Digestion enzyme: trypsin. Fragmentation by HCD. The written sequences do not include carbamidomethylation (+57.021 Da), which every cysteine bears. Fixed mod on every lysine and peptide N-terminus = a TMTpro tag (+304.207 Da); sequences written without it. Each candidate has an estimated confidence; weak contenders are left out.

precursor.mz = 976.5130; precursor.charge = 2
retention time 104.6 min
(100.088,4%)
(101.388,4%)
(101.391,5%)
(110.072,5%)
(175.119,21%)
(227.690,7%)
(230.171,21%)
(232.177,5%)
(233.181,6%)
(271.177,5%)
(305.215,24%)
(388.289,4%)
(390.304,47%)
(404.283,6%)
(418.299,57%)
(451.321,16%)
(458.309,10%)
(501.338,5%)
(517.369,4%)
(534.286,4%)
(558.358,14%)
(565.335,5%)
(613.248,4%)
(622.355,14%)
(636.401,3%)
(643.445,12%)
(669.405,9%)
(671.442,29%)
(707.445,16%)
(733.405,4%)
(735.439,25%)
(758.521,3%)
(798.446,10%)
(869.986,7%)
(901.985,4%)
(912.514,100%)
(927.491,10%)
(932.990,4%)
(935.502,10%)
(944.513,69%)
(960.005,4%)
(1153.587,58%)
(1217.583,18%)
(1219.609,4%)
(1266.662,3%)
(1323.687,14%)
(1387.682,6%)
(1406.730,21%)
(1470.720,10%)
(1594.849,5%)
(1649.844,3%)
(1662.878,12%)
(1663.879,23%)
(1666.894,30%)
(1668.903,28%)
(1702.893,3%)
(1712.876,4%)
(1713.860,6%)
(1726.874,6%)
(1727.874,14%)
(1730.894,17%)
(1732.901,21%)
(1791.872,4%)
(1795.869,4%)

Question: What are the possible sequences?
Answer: IM[Oxidation]GIPEEEQM[Oxidation]GLLR
Confidence: very high, 99%
Other candidates: none

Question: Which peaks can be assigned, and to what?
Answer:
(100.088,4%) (?)
(101.388,4%) (?)
(101.391,5%) (?)
(110.072,5%) (?)
(175.119,21%) (y1)
(227.690,7%) (?)
(230.171,21%) (?)
(232.177,5%) (?)
(233.181,6%) (?)
(271.177,5%) (y2-NH3)
(305.215,24%) (intact tag)
(388.289,4%) (?)
(390.304,47%) (a1)
(404.283,6%) (?)
(418.299,57%) (b1)
(451.321,16%) (?)
(458.309,10%) (y4)
(501.338,5%) (b2-CH4SO)
(517.369,4%) (?)
(534.286,4%) (?)
(558.358,14%) (b3-CH4SO)
(565.335,5%) (b2)
(613.248,4%) (internal PEEEQ)
(622.355,14%) (b3)
(636.401,3%) (?)
(643.445,12%) (?)
(669.405,9%) (y6-CH4SO)
(671.442,29%) (b4-CH4SO)
(707.445,16%) (a4)
(733.405,4%) (y6)
(735.439,25%) (b4)
(758.521,3%) (?)
(798.446,10%) (y7-CH4SO)
(869.986,7%) (?)
(901.985,4%) (?)
(912.514,100%) (?)
(927.491,10%) (y8-CH4SO)
(932.990,4%) (?)
(935.502,10%) (?)
(944.513,69%) (parent-CH4SO++)
(960.005,4%) (?)
(1153.587,58%) (y10-CH4SO)
(1217.583,18%) (y10)
(1219.609,4%) (?)
(1266.662,3%) (y11-CH4SO)
(1323.687,14%) (y12-CH4SO)
(1387.682,6%) (y12)
(1406.730,21%) (?)
(1470.720,10%) (y13-CH4SO)
(1594.849,5%) (?)
(1649.844,3%) (?)
(1662.878,12%) (?)
(1663.879,23%) (?)
(1666.894,30%) (?)
(1668.903,28%) (?)
(1702.893,3%) (?)
(1712.876,4%) (?)
(1713.860,6%) (?)
(1726.874,6%) (?)
(1727.874,14%) (?)
(1730.894,17%) (?)
(1732.901,21%) (?)
(1791.872,4%) (?)
(1795.869,4%) (?)

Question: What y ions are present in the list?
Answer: y1, y4, y6, y10 and y12.